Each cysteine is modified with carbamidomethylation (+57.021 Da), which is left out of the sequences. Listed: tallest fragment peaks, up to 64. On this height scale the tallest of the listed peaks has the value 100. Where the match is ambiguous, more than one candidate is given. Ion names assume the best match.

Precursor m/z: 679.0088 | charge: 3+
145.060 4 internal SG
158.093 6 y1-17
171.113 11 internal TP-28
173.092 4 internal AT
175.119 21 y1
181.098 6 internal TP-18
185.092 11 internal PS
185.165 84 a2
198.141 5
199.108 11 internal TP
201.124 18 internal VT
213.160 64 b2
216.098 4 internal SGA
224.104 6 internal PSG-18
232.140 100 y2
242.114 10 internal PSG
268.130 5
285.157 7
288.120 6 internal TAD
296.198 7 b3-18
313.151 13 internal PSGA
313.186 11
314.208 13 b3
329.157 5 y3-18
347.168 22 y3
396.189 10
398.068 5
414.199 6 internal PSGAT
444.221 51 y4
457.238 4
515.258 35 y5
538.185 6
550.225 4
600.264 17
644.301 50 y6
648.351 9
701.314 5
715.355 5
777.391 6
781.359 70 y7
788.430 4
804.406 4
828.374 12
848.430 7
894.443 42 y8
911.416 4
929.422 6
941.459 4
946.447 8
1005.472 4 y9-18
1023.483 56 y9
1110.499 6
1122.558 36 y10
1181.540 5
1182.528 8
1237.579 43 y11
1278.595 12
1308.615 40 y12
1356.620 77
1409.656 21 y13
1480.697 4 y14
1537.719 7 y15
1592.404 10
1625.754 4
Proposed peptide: IVTPSGATADVEIHEAPN(+0.98)GR (confidence 99%)
Precursor error: +1.4 ppm | Share of listed intensity explained: 77% | Cleavages seen: 17 of 19 | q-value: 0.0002 | Measured neutral mass: 2034.005 Da

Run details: The analysed material came from Schistosoma mansoni. Recorded for this sample: material: esophageal fragment; time: adult, 45 days after mouse infection. Proteins were proteolysed with trypsin.